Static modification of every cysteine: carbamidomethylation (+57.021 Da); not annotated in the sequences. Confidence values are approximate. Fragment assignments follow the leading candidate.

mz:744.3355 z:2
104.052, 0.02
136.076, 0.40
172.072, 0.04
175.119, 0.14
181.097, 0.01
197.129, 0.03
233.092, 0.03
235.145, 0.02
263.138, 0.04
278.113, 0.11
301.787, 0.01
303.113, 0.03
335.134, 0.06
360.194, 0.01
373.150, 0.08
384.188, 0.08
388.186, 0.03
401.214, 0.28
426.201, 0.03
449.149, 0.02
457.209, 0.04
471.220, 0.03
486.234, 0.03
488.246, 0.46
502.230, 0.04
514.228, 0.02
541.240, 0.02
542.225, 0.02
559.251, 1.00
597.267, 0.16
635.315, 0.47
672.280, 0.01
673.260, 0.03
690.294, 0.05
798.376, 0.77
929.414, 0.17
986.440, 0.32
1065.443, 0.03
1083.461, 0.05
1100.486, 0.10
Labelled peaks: y1 = 175.119, y3 = 401.214, y4 = 488.246, y5 = 635.315, y6 = 798.376, y7 = 929.414, y8 = 986.440, y9 = 1100.486, b3 = 388.186, b4 = 502.230, b5 = 559.251, b6 = 690.294, y3-NH3 = 384.188, y4-NH3 = 471.220, y9-NH3 = 1083.461, b5-H2O = 541.240, b5-NH3 = 542.225, b6-H2O = 672.280, b6-NH3 = 673.260, a2 = 197.129, a3 = 360.194, int NG = 172.072, int YN = 278.113, int NGM = 303.113, int YNG = 335.134, immonium M = 104.052, immonium Y = 136.076
Interpretation: (-17.03)-QLYNGMYFSPER
Probability correct: 99%
Other contenders: none
Chemical formula: C68H94N16O20S
Calculated mass: 1486.6551 Da
Cleavages seen: 8 of 11
Source protein: Argininosuccinate synthase (SMACR_05724, A0A8S9A3T6)
Location: 324-335
Species: Sordaria macrospora
Order taken from the database: Q1-Y3, P10-E11

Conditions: Sample species: Sordaria macrospora. Sample conditions: strain: R19027 (wild type); genotype: wild type; genome: PRJNA391581; material: mycelium; time: 7 days; medium: BMM liquid medium; method: trypsin digestion, pH 8. Proteins were proteolysed with trypsin.